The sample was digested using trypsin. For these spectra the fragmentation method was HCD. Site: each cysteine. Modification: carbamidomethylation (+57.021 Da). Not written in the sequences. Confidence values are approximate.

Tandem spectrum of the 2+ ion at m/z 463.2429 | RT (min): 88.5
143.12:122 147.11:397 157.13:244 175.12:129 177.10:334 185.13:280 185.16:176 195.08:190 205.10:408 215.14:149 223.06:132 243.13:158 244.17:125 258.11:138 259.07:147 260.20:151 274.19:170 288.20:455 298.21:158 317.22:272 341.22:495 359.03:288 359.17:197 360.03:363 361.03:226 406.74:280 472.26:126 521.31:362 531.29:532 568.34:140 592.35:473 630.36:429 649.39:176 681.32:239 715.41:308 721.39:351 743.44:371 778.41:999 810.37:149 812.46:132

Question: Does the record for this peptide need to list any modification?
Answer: None to report.

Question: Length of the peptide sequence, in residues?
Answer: Residues: 9.

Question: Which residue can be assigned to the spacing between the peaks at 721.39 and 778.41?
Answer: Here the gap is 57.02, a match for glycine (G) with its residue mass of 57.02.

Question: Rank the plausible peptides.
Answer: FGEAGFGLK 99%

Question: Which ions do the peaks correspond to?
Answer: 147.11 is y1; 177.10 is a2; 205.10 is b2; 258.11 is int(GEA); 260.20 is y2; 317.22 is y3; 521.31 is y5; 592.35 is y6; 721.39 is y7; 778.41 is y8